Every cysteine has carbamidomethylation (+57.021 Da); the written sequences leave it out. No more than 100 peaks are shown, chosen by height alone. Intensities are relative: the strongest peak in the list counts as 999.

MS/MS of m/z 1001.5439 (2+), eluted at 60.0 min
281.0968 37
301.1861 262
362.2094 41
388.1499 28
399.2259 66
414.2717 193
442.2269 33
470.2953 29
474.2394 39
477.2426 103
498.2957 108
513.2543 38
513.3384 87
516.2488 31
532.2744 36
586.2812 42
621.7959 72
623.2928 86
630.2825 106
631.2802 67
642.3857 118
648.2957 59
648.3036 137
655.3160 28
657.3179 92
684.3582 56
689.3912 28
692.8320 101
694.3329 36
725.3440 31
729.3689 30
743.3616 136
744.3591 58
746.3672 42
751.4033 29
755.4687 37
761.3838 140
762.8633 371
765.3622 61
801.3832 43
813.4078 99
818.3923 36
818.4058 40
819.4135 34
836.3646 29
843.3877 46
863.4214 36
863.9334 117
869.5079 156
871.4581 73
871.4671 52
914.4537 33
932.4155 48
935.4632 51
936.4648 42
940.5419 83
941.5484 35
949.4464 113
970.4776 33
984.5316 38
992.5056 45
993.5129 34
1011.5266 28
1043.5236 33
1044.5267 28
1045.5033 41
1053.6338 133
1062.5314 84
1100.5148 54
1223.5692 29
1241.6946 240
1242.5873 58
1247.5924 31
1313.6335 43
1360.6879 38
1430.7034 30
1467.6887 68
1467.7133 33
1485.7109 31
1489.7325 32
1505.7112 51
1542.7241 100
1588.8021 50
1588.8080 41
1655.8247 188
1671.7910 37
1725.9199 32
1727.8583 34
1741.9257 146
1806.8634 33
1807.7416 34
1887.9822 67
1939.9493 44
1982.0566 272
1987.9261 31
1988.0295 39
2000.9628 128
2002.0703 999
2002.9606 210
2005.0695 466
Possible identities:
1) IFTGNDLGMLANIEVIPGK, probability 50%
2) IFTGNDLGMLANIEVLPGK, probability 50%
The sequence fits with Ile and with Leu.
Neutral mass: 2001.073 Da
Labelled peaks under the best match: y3 301.1861; y4 414.2717; y5 513.3384; y6 642.3857; y7 755.4687; y8 869.5079; y9 940.5419; y10 1053.6338; y12 1241.6946; y17 1741.9257; y17^2 871.4581; b3 362.2094; b6 648.2957; b7 761.3838; b8 818.4058; b9 949.4464; b10 1062.5314; b12 1247.5924; b13 1360.6879; b14 1489.7325; b15 1588.8021; b5-NH3 516.2488; b6-H2O 630.2825; b7-H2O 743.3616; b8-NH3 801.3832; b9-NH3 932.4155; b10-NH3 1045.5033; p 2002.0703; internal TGND 388.1499; b6-H2O iso1 631.2802; b7-H2O iso1 744.3591; b8 iso1 819.4135; y9 iso1 941.5484

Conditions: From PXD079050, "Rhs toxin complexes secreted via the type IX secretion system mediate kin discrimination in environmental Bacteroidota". This sample is of Chryseobacterium nematophagum origin. The sample: material: culture supernatant (secreted proteins); time: overnight culture; extract: TCA precipitation. The peptides result from digestion with trypsin. MS/MS acquired on timsTOF HT.